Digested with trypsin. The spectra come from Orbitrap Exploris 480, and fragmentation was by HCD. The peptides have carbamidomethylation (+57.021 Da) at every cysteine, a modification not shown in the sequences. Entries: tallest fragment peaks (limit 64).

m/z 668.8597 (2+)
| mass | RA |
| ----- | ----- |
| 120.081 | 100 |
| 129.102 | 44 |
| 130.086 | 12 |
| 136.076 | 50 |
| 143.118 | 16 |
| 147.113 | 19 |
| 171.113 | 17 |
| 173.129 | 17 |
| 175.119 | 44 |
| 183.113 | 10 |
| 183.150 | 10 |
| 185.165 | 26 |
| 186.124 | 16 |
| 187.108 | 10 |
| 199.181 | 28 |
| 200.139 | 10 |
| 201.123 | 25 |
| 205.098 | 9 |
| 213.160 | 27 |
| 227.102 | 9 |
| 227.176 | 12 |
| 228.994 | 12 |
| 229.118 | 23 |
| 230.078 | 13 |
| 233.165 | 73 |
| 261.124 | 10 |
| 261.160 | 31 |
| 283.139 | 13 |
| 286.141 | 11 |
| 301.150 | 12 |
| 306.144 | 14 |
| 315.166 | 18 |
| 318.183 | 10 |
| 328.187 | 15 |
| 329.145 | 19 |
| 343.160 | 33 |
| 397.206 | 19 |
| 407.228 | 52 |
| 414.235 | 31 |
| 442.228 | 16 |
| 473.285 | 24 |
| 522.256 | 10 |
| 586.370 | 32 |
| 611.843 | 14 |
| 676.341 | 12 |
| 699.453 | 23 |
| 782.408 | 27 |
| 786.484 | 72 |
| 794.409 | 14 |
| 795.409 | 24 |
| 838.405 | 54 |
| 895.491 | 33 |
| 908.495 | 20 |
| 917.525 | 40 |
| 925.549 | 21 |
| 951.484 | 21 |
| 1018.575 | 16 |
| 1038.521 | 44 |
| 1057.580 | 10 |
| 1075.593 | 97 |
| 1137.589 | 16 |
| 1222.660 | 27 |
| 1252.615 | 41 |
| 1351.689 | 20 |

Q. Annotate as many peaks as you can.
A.
- 147.113: y1
- 407.228: y3
- 522.256: y4
- 782.408: y6
- 895.491: y7
- 229.118: b2
- 343.160: b3
- 442.228: b4
- 129.102: y1-18
- 130.086: y1-17
- 201.123: a2
- 315.166: a3
- 414.235: a4
- 329.145: int. DNV
- 120.081: Imm-F
- 136.076: Imm-Y

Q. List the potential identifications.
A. {"LDNVILFDPYK": "high"}

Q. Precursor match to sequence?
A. Calculation gives m/z 668.8610, hence an error of -1.9 ppm.

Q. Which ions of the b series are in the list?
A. b2, b3 and b4.

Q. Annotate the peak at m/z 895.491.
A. m/z 895.491 is y7: the last 7 residues (ILFDPYK), charge 1+.

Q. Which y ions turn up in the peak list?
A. y1, y3, y4, y6 and y7.